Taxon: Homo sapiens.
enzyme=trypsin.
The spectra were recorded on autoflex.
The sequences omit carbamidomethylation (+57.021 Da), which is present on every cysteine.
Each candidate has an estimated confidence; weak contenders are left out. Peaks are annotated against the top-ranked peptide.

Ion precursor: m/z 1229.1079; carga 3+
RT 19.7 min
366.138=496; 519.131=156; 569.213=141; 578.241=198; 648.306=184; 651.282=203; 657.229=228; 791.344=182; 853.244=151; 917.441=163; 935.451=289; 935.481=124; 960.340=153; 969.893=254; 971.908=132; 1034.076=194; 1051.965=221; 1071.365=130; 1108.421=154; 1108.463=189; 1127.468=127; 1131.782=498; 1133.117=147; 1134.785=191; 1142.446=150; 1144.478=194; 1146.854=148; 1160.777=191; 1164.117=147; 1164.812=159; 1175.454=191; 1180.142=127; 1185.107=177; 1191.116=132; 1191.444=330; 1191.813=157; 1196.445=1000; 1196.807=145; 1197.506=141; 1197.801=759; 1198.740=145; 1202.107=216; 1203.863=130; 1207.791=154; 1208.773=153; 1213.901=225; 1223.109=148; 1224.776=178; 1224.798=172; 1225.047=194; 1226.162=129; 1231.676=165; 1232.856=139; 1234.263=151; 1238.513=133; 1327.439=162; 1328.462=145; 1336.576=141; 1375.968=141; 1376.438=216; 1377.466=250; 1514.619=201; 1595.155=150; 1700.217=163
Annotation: {"648.31": "b12-H3PO4(2+)", "917.44": "b8-H2O", "935.45": "b8", "1146.85": "y18(2+)", "1196.45": "precursor-H3PO4(3+)", "1223.11": "precursor-H2O(3+)", "1327.44": "y21(2+)", "1375.97": "b23(2+)"}
Likeliest peptide: M[+15.9949]HNLHGTKPPPS[+79.9663]EGS[+79.9663]DEEEEEEDEEDEEER (55%)
Neutral mass: 3684.302 Da